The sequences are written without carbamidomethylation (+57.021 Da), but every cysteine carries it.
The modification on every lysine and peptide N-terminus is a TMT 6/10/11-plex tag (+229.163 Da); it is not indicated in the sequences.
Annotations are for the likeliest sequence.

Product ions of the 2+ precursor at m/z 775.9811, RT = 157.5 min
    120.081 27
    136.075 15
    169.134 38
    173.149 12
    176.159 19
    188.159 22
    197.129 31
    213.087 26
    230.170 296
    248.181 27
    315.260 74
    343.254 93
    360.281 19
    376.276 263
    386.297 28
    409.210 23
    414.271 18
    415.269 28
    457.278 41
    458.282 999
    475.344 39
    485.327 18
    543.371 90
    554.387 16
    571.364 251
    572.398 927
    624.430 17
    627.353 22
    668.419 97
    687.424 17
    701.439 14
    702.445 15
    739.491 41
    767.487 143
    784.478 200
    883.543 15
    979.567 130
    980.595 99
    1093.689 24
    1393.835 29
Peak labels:
- y1 +K, 376.276
- y2 +V, 475.344
- y3 +P, 572.398
- y4 +D, 687.424
- y5 +P, 784.478
- y6 +V, 883.543
- y7 +P, 980.595
- y8 +I, 1093.689
- b1 +L, 343.254
- b2 +D, 458.282
- b3 +I, 571.364
- b4 +P, 668.419
- b5 +V, 767.487
- b7 +PD, 979.567
- y3-H2O, 554.387
- a1, 315.260
- a3, 543.371
- a5, 739.491
- PV-CO internal, 169.134
- PV internal, 197.129
- PD internal, 213.087
- PVPD internal, 409.210
- intact tag, 230.170
Best hit: LDIPVPDPVK [high, 99%]
Mods: only the fixed ones; Calculated mass: 1549.9485 Da; Precursor mass error: -0.6 ppm; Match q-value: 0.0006; Protein: Proteasome activator complex subunit 1 (PSME1, Q06323); Species: Homo sapiens; Peptide ends: one end was not made by the enzyme

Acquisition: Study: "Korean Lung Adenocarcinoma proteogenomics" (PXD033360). Sample origin: Homo sapiens. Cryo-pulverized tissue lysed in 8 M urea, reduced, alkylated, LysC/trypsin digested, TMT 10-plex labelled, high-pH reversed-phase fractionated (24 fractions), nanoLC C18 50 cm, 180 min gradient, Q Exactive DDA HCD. Sample details: material: lung tissue; clinical group: never-smoker lung adenocarcinoma without EGFR or ALK alteration; extract: tryptic peptides, high-pH reversed-phase fraction, global proteome; fraction: 3. Peptides were generated by digestion with trypsin. MS instrument: Q Exactive | fragmentation: HCD.